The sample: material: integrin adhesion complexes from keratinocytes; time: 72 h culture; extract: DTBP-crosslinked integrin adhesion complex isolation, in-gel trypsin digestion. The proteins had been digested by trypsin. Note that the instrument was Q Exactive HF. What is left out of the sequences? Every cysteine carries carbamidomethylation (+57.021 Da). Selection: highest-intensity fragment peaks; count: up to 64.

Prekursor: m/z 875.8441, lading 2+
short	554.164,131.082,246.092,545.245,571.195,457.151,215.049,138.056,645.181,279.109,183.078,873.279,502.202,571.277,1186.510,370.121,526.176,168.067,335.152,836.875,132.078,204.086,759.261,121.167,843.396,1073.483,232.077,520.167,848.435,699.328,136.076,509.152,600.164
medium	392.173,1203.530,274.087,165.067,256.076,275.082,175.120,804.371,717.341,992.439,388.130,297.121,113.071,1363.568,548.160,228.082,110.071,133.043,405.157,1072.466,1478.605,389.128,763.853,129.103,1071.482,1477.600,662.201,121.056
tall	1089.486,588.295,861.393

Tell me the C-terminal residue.
Arginine [R].

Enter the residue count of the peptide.
Number of residues: 15.

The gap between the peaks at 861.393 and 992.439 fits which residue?
The observed gap, 131.046, agrees with the residue mass of methionine (M), 131.040.

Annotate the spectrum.
175.120 y1+, 335.152 y2+, 392.173 y3+, 588.295 y5+, 717.341 y6+, 804.371 y7+, 861.393 y8+, 992.439 y9+, 1089.486 y10+, 545.245 y10++, 1203.530 y11+, 1363.568 y12+, 1477.600 y13+, 274.087 b2+, 388.130 b3+, 548.160 b4+, 662.201 b5+, 759.261 b6+, 699.328 y6-H2O+, 1071.482 y10-H2O+, 1072.466 y10-NH3+, 1186.510 y11-NH3+, 256.076 b2-H2O+, 370.121 b3-H2O+, 645.181 b5-NH3+, 873.279 b7-NH3+, 246.092 a2+, 520.167 a4+, 275.082 int(CN), 389.128 int(NCN), 502.202 int(PMGSE), 133.043 immonium C(cam), 1478.605 y13+ iso1

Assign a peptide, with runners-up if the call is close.
- (ac)-ACNCNPMGSEPVGCR [probable]

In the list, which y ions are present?
y1, y2, y3, y5, y6, y7, y8, y9, y10, y11, y12 and y13.

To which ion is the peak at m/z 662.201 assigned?
m/z 662.201 is due to b5+, that is, the first 5 residues (ACNCN), charge 1+.

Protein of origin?
Laminin subunit gamma-2 (LAMC2, Q13753), residues 572 to 586.